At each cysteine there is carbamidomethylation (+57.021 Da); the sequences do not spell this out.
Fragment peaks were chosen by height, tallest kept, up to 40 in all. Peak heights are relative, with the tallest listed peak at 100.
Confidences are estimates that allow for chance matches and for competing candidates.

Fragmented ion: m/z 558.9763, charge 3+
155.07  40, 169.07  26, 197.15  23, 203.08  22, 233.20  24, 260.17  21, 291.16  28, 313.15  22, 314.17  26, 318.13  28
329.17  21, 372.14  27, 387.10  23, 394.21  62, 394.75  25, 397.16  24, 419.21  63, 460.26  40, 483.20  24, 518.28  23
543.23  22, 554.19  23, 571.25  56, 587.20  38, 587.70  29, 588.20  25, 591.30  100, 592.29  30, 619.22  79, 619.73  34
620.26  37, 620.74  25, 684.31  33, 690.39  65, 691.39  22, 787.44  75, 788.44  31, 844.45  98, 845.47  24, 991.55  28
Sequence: IAQEEIFGPVMSIIK (prob. 0.99)
Chemical formula: C77H127N17O22S | Precursor mass error: +0.5 ppm | Cleavages seen: 9 of 14 | From protein: Aldehyde dehydrogenase (Acceptor) (Tery_2599, Q111M9) | Order not fixed by the main ion series: I1-Q3, S12-I13, I14-K15
Marked peaks:
155.07  40 ?, 169.07  26 ?, 197.15  23 ?, 203.08  22 ?, 233.20  24 ?, 260.17  21 y2, 291.16  28 ?, 313.15  22 b3, 314.17  26 ?, 318.13  28 ?
329.17  21 ?, 372.14  27 ?, 387.10  23 ?, 394.21  62 y7++, 394.75  25 ?, 397.16  24 ?, 419.21  63 ?, 460.26  40 y4, 483.20  24 ?, 518.28  23 ?
543.23  22 a5 or b10++, 554.19  23 b5-NH3, 571.25  56 b5, 587.20  38 ?, 587.70  29 ?, 588.20  25 ?, 591.30  100 y5, 592.29  30 y5 isotope, 619.22  79 ?, 619.73  34 ?
620.26  37 ?, 620.74  25 ?, 684.31  33 b6, 690.39  65 y6, 691.39  22 y6 isotope, 787.44  75 y7, 788.44  31 y7 isotope, 844.45  98 y8, 845.47  24 y8 isotope, 991.55  28 y9

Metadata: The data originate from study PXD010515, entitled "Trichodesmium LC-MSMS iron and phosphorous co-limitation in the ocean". Biological source: Trichodesmium erythraeum IMS101. Proteolytic enzyme: trypsin. Mass spectrometer: Orbitrap Fusion. Low-resolution MS/MS; allow 0.5 m/z on fragment masses.